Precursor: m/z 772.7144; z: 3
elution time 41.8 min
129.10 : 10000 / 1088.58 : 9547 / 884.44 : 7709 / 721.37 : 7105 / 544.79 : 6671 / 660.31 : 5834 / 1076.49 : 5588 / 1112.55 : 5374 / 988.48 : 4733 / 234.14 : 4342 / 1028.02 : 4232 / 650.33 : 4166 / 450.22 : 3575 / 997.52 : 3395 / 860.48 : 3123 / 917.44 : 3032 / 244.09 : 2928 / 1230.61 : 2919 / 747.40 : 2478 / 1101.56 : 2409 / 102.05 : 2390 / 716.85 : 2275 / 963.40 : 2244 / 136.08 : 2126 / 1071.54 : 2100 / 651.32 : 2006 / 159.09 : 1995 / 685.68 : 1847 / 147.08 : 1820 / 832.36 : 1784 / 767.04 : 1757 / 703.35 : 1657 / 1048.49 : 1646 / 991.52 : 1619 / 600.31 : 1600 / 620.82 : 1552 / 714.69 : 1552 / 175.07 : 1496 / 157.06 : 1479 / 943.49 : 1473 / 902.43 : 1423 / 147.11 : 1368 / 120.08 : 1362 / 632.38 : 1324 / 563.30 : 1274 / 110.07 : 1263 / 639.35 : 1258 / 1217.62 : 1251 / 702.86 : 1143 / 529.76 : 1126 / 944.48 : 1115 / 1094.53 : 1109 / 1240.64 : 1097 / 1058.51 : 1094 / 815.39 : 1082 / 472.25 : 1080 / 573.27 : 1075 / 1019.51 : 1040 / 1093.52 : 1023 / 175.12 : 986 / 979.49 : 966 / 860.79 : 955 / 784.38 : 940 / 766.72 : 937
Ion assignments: 147.11 -> y1; 234.14 -> y2; 450.22 -> y4; 563.30 -> y5; 650.33 -> y6; 721.37 -> y7; 884.44 -> y8; 997.52 -> y9; 1112.55 -> y10; 1240.64 -> y11; 620.82 -> y11++; 979.49 -> y17++; 1028.02 -> y18++; 685.68 -> y18+++; 1071.54 -> y19++; 714.69 -> y19+++; 175.07 -> b2; 832.36 -> b8; 963.40 -> b9; 1076.49 -> b10; 660.31 -> b12++; 716.85 -> b13++; 129.10 -> y1-H2O; 1094.53 -> y10-H2O; 1019.51 -> y18-NH3++; 157.06 -> b2-H2O; 244.09 -> b3-H2O; 147.08 -> a2; 1048.49 -> a10; 102.05 -> Imm-E; 136.08 -> Imm-Y
Assignment: SSSPAMRDMLKDLYASISESK
Probability correct: 0.99
Modifications: none | Calculated monoisotopic mass: 2315.1137 Da | Mass error: +3.3 ppm | Matched intensity: 59% | Bond coverage: 15 of 20 | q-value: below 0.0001 | Source protein: Uncharacterized protein (Amuc_0126, B2ULS6) | Taxon: Akkermansia muciniphila

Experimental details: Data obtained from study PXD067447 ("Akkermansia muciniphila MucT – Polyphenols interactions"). The sample derives from Akkermansia muciniphila ATCC BAA-835. The peptides come from proteins digested with trypsin. Instrument: Orbitrap Exploris 480 (fragmentation by HCD).